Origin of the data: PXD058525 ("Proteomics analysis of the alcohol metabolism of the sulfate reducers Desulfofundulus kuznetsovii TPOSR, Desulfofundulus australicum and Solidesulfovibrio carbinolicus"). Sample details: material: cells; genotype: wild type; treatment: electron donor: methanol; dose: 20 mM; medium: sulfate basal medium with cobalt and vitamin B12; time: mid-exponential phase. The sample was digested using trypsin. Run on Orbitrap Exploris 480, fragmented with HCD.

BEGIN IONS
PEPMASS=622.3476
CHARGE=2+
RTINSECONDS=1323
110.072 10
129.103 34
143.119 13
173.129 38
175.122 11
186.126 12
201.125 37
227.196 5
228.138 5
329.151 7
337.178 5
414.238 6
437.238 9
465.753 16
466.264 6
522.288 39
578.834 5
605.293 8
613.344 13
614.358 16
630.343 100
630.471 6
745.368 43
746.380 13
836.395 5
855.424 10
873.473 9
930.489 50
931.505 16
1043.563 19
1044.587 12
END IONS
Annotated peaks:
- 175.122: y1 +R
- 630.343: y5
- 745.368: y6 +D
- 873.473: y7 +K
- 437.238: y7(2+)
- 930.489: y8 +G
- 465.753: y8(2+)
- 1043.563: y9 +L
- 522.288: y9(2+)
- 578.834: y10(2+) +L
- 201.125: b2 +SL
- 614.358: b6
- 173.129: a2
- 613.344: p-H2O(2+)
- 186.126: int. GK
- 228.138: int. QV
- 414.238: int. LGKD
Rank 1: SLLGKDPMQVR
Posterior probability: 0.99
Runners-up: n/a
Modified residues: none
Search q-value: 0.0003
From protein: Arginine/ornithine antiporter ArcD (C3Y92_00985, A0A4P6HLD1)
Neutral mass: 1242.681 Da